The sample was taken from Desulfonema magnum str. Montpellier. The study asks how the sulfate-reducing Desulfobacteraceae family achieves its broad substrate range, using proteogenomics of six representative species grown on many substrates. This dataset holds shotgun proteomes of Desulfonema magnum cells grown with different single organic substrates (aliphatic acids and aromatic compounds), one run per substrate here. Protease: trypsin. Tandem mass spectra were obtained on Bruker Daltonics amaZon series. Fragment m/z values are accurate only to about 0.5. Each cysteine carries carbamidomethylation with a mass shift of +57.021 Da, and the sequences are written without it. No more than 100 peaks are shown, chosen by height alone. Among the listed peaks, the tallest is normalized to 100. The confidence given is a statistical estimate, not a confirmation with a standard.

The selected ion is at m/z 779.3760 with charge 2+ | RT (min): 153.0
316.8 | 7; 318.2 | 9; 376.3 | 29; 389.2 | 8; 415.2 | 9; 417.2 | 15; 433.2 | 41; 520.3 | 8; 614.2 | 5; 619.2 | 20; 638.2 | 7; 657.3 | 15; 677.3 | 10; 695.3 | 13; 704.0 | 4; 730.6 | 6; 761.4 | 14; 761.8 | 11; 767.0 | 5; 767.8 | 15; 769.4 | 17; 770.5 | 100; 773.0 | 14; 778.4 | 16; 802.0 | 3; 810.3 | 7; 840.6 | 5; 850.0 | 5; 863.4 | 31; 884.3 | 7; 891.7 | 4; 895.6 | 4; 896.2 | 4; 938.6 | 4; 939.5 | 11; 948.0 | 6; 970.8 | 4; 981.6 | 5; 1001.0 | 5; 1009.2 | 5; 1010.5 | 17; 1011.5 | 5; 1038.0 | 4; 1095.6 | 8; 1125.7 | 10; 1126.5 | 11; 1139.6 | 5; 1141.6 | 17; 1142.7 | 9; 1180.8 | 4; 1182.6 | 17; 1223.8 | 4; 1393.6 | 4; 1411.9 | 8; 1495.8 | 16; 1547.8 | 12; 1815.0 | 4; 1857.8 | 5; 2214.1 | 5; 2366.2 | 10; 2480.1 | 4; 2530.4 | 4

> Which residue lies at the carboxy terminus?
Lysine (K).

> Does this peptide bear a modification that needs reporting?
No modifications to list.

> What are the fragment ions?
376.3 y3 +TQK
433.2 y4 +G
619.2 y5 +W
863.4 y7 +DE
1010.5 y8 +F
1141.6 y9 +M
318.2 b3 +GFL
417.2 b4 +V
695.3 b6 +MF
939.5 b8 +DE
1125.7 b9 +W
1182.6 b10 +G
415.2 y4-H2O
1393.6 b12-H2O
389.2 a4
520.3 a5
677.3 b6-H2O or y11++
770.5 precursor-H2O++
1011.5 y8 iso1
1142.7 y9 iso1

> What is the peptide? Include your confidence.
- GFLVMFDEWGTQK (confidence 0.99)

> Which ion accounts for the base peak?
m/z 770.5 is identified as precursor-H2O++, representing the whole peptide after loss of water.

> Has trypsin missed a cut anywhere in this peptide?
None were missed.